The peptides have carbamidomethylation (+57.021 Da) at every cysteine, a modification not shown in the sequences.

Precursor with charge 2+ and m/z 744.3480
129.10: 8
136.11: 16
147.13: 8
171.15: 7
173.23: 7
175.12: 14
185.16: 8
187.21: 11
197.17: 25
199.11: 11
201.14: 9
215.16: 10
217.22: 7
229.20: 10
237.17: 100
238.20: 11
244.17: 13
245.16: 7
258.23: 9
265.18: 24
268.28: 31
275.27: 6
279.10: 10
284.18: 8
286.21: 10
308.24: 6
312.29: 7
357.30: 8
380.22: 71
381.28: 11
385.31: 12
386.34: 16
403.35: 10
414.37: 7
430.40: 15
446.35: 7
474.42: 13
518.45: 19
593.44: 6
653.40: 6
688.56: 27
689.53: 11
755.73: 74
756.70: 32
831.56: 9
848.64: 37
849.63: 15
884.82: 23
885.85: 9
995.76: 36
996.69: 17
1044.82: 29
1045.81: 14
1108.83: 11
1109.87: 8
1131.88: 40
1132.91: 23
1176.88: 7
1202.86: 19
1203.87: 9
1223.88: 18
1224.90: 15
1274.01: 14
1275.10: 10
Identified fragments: {"147.13": "y1", "275.27": "y2", "403.35": "y3", "518.45": "y4", "688.56": "y6", "848.64": "y7", "995.76": "y8", "1108.83": "y9", "1223.88": "y10", "265.18": "b2", "380.22": "b3", "258.23": "y2-NH3", "385.31": "y3-H2O", "386.34": "y3-NH3", "831.56": "y7-NH3", "237.17": "a2", "136.11": "imm Y", "381.28": "b3 M+1", "689.53": "y6 M+1", "849.63": "y7 M+1", "996.69": "y8 M+1", "1109.87": "y9 M+1", "1224.90": "y10 M+1"}
Best candidate: TYDLFCGLDQQK
Confidence: secure, 99%
Mods: only the fixed ones
Chemical formula: C65H98N16O22S
Explained intensity: 46%
Cleavages seen: 9 of 11
Order not fixed by the main ion series: T1-Y2, G7-L8

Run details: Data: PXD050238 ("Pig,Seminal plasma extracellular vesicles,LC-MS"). The sample originates from Sus scrofa domesticus. Sample details: strain: Yorkshire; material: seminal plasma extracellular vesicles; extract: ultracentrifugation-isolated vesicles, urea lysis, FASP trypsin digest. Protease used: trypsin. The peptide ions were fragmented by HCD; the mass spectrometer was Orbitrap Fusion. The fragment scans are low resolution (about ±0.5 m/z).